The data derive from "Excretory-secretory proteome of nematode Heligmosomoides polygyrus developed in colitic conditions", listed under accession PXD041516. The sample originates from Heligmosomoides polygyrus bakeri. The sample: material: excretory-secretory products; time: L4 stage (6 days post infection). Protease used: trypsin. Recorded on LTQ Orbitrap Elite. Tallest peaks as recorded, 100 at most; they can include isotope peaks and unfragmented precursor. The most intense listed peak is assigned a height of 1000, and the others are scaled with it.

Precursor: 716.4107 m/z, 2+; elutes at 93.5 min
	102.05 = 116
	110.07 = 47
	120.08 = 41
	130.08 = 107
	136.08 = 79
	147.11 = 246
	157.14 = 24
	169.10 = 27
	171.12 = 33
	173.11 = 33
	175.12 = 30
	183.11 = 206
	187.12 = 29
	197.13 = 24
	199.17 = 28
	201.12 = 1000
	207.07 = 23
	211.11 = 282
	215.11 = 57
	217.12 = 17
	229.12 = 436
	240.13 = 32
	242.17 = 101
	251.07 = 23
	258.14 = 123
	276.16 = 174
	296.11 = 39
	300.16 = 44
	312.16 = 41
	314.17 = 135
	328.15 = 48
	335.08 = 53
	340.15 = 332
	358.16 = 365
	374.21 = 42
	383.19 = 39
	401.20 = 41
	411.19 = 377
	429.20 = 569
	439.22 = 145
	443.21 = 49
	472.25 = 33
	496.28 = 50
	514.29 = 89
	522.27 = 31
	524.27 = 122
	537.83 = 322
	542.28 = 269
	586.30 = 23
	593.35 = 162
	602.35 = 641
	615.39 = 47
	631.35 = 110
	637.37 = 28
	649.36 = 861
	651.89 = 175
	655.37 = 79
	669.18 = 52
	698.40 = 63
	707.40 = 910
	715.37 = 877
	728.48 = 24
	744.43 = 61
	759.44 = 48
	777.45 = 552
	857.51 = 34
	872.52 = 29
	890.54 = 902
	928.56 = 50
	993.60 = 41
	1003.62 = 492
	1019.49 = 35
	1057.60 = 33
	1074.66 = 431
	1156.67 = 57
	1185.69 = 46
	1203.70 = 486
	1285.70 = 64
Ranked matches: {"EVEAILKPIYEK": "99%"}
Mods: none
Molecular formula: C67H110N14O20
Theoretical neutral mass: 1430.8021 Da
Matched intensity: 74%
Bond coverage: 10 of 11
Observed mass: 1430.807 Da
Stretches of unproven order: P8-I9
Peak assignments: a1 at 102.05, Y immonium at 136.08, y1 at 147.11, b2-H2O at 211.11, b2 at 229.12, y2-H2O at 258.14, y2 at 276.16, internal VEA at 300.16, internal EAI at 314.17, b3-H2O at 340.15, b3 at 358.16, internal PIY at 374.21, a4 at 401.20, b4-H2O at 411.19, b4 at 429.20, y3 at 439.22, a5 at 514.29, b5-H2O at 524.27, y9(2+) at 537.83, b5 at 542.28, y10-H2O(2+) at 593.35, y10(2+) at 602.35, y5-H2O at 631.35, y5 at 649.36, y11(2+) at 651.89, b6 at 655.37, prec-H2O(2+) at 707.40, y6-H2O at 759.44, y6 at 777.45, y7-H2O at 872.52, y7 at 890.54, b9 at 993.60, y8 at 1003.62, y9 at 1074.66, b10 at 1156.67, y10-H2O at 1185.69, y10 at 1203.70, b11 at 1285.70